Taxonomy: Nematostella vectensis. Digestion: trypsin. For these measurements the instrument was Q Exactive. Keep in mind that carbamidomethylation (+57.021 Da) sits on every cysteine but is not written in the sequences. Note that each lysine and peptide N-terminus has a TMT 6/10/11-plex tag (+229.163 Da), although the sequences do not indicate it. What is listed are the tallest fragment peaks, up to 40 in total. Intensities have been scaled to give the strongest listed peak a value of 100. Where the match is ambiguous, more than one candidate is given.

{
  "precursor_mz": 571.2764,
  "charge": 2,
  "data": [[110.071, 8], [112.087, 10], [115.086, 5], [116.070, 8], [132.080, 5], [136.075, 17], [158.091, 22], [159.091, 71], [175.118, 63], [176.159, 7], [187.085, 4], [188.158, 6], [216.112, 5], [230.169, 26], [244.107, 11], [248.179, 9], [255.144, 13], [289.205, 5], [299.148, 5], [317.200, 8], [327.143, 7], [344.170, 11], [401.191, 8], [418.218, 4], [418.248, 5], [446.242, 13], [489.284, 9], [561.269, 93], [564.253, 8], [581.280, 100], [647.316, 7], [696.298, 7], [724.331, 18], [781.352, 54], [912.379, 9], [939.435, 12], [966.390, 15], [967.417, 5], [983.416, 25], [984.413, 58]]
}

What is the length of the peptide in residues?
7 residues long.

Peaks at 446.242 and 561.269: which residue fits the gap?
The step is 115.027; aspartate (D) has residue mass 115.027 and matches it.

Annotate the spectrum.
175.12 (y1) | 418.22 (y3) | 581.28 (y4) | 317.20 (b1) | 446.24 (b2) | 561.27 (b3) | 724.33 (b4) | 781.35 (b5) | 158.09 (y1-NH3) | 344.17 (y2-NH3) | 401.19 (y3-NH3) | 564.25 (y4-NH3) | 289.21 (a1) | 418.25 (a2) | 216.11 (int GW-CO) | 244.11 (int GW) | 112.09 (Imm-R-NH3) | 136.08 (Imm-Y) | 159.09 (Imm-W) | 230.17 (tag ion)

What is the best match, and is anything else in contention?
SEDYGWR
Posterior probability: 0.99

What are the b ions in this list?
b1, b2, b3, b4 and b5.